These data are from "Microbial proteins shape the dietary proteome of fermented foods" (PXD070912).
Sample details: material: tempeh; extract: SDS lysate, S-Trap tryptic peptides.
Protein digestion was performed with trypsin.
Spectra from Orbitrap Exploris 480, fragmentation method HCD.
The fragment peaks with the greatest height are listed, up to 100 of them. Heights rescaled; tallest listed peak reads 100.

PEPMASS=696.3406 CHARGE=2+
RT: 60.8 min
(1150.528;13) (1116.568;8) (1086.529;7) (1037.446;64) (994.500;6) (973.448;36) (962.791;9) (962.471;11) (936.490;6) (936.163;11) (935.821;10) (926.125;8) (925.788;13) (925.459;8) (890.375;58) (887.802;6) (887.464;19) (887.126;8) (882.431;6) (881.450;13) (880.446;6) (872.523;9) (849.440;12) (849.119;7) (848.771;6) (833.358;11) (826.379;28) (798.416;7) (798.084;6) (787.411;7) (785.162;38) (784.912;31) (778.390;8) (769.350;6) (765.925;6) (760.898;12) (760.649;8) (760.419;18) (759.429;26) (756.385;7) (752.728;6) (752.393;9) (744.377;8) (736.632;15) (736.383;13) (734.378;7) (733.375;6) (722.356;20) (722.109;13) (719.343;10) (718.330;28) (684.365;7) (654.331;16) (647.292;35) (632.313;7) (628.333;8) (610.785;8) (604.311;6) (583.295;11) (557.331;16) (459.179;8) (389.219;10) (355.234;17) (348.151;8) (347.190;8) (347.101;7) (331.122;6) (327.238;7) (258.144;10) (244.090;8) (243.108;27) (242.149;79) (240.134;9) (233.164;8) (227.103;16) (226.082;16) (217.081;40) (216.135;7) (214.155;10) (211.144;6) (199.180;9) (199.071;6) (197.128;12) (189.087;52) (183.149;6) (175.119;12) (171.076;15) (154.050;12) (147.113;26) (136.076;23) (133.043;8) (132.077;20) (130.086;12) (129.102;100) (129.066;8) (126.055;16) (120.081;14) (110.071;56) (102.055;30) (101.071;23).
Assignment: GAIIFGDAPNNM(+15.99)R - almost certain
Modifications: oxidation on M12
Explained intensity: 30%
Backbone bonds with an ion: 8 of 12
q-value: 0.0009
Matched peaks: {"101.071": "a(2)", "120.081": "imm F", "129.066": "b(2)", "175.119": "y(1)", "214.155": "a(3)", "242.149": "b(3)", "327.238": "a(4)", "355.234": "b(4)", "583.295": "y(5)-CH4SO", "632.313": "y(11)²⁺", "647.292": "y(5)", "654.331": "y(6)-CH4SO", "718.330": "y(6)", "826.379": "y(8)-CH4SO", "833.358": "y(7)", "890.375": "y(8)", "973.448": "y(9)-CH4SO", "1037.446": "y(9)", "1086.529": "y(10)-CH4SO", "1150.528": "y(10)"}